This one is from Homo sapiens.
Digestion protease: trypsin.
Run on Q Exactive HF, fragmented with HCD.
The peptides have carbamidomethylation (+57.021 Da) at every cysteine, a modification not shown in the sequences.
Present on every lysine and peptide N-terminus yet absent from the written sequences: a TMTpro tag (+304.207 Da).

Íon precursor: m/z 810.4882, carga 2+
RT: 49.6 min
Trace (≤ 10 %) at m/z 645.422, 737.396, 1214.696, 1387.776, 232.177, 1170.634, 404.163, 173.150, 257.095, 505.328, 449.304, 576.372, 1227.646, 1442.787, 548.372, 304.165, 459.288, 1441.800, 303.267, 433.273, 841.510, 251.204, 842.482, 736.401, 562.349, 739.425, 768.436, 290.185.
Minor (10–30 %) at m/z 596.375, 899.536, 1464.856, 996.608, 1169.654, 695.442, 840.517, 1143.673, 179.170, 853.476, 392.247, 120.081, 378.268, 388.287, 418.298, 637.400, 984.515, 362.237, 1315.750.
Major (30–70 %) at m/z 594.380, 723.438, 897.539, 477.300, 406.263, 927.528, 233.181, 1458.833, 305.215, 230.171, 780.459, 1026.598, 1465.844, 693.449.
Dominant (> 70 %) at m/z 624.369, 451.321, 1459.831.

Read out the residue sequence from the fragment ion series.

The precursor has m/z 810.4882 and charge 2+, which gives a neutral mass of 1618.962 Da.

y ladder as read from the C-terminus, with water plus a proton (19.018) as the base:
y1 451.321: +432.303 = K(+304.21)
y2 594.380: +143.059 = E(+14.02)
y3 693.449: +99.069 = V
y4 840.517: +147.068 = F
y5 897.539: +57.022 = G
y6 996.608: +99.069 = V
y7 1143.673: +147.065 = F
Step from the final y ion to the whole peptide (MH+): 476.30 = possibly A + T, after taking off the terminal +304.21 (order not shown)

b ions: N-terminus first, starting mass one proton (1.007):
b1 406.263: +405.256 = T with the terminal +304.21
b2 477.300: +71.037 = A
b3 624.369: +147.069 = F
b4 723.438: +99.069 = V
b5 780.459: +57.021 = G
b6 927.528: +147.069 = F
b7 1026.598: +99.070 = V
b8 1169.654: +143.056 = E(+14.02)
What remains between the final b ion and the whole peptide (MH+, less water)? 432.30 = K(+304.21)

The spectrum is assigned to TAFVGFVE[Methyl]K, calculated mass 1618.958 Da.

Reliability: probable
Fragment ions: 624.369 b3 | 451.321 y1 | 594.380 y2 | 723.438 b4 | 897.539 y5 | 477.300 b2 | 406.263 b1 | 927.528 b6 | 305.215 tag ion | 780.459 b5 | 1026.598 b7 | 693.449 y3 | 596.375 a3 | 899.536 a6 | 996.608 y6 | 1169.654 b8 | 695.442 a4 | 840.517 y4 | 1143.673 y7 | 120.081 imm. F | 378.268 a1 | 449.304 a2 | 576.372 y2-H2O | 304.165 int(FVG) | 459.288 b2-H2O